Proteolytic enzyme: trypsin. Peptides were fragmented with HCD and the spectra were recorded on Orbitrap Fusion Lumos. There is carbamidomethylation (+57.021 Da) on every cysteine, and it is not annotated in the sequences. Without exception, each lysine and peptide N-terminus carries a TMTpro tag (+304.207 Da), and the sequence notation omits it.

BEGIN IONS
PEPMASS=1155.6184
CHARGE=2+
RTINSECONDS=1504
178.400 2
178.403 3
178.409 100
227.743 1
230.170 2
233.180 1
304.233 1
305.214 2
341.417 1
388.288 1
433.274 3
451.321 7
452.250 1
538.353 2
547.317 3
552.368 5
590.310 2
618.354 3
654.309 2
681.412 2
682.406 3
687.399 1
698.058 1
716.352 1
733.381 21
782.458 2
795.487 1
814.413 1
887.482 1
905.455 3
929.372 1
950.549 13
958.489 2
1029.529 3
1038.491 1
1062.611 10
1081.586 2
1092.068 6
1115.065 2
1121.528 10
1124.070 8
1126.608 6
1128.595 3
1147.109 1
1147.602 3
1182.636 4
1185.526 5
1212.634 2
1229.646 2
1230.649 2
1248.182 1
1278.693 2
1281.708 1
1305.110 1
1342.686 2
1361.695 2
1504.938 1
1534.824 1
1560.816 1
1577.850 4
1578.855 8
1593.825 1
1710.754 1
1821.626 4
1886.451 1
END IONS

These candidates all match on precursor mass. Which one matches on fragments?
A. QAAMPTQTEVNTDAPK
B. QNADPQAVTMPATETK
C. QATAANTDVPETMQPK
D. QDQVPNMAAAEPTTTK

The answer is QNADPQAVTMPATETK, option B. How many b and y ions does each candidate match? 4 for A, 17 for B, 2 for C and 3 for D.

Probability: 99%
Explained peaks:
| m/z | ion |
|---|---|
| 733.38 | b4 |
| 950.55 | y6 |
| 1578.86 | y12 iso1 |
| 451.32 | y1 |
| 552.37 | y2 |
| 1182.64 | y8 |
| 1577.85 | y12 |
| 618.35 | b3 |
| 1128.60 | b8 |
| 1029.53 | b7 |
| 433.27 | b1 |
| 1147.60 | prec-NH3++ iso1 |
| 547.32 | b2 |
| 1081.59 | y7 |
| 782.46 | y4 |
| 1230.65 | b9 iso1 |
| 305.21 | whole tag |
| 1229.65 | b9 |
| 958.49 | b6 |
| 681.41 | y3 |
| 1342.69 | b10-H2O |
| 1281.71 | y9 |
| 1147.11 | prec-NH3++ |
| 716.35 | b4-NH3 |
| 1560.82 | y12-NH3 |